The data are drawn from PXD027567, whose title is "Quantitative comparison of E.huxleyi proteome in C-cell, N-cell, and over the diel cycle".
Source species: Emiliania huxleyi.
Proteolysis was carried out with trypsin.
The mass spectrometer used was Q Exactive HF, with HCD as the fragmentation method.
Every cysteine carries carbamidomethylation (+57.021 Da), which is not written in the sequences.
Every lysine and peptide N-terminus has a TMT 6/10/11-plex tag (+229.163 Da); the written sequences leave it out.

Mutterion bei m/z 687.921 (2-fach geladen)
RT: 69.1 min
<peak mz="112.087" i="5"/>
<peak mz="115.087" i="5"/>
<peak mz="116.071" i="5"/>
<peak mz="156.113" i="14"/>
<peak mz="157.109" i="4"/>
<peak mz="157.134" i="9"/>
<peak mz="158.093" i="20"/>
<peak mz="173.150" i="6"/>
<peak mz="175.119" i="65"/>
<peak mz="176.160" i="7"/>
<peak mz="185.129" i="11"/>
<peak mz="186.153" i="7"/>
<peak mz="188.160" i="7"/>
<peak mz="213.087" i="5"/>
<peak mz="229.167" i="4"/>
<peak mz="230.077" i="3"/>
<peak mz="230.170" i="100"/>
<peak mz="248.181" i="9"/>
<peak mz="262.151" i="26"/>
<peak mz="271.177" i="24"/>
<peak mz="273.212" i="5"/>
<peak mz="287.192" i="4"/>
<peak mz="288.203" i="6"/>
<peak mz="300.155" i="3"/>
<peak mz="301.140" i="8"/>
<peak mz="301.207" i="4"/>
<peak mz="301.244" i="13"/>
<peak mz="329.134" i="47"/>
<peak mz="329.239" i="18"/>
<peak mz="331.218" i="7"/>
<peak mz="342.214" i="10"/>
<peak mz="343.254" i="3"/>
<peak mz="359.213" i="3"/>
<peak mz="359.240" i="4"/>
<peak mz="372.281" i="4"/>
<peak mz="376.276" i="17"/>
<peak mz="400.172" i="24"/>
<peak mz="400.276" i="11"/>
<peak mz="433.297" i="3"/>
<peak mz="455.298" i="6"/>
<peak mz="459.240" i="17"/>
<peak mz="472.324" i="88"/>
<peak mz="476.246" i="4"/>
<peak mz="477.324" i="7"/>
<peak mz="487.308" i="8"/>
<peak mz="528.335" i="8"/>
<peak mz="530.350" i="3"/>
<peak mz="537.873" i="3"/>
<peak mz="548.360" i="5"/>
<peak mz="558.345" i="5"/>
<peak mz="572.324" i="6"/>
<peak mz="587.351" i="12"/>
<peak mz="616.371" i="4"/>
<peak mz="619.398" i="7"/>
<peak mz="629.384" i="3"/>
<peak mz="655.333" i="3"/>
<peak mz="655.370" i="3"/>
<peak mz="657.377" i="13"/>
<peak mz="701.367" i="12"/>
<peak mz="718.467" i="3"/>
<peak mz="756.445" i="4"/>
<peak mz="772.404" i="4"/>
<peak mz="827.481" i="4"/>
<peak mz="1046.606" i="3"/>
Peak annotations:
- 376.276: y1
- 477.324: y2
- 548.360: y3
- 619.398: y4
- 718.467: y5
- 1046.606: y8
- 329.239: b1
- 400.276: b2
- 528.335: b3
- 657.377: b4
- 756.445: b5
- 827.481: b6
- 530.350: y3-H2O
- 301.244: a1
- 372.281: a2
- 629.384: a4
- 230.170: cleaved tag
Candidate: VAQEVAATK
Chance of being right: 99%
Modified residues: only the fixed ones; Chemical formula: C55[13C]8H109N13[15N]2O18; Share of listed intensity explained: 29%; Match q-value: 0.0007; Measured neutral mass: 1373.827 Da; Stretches of unproven order: none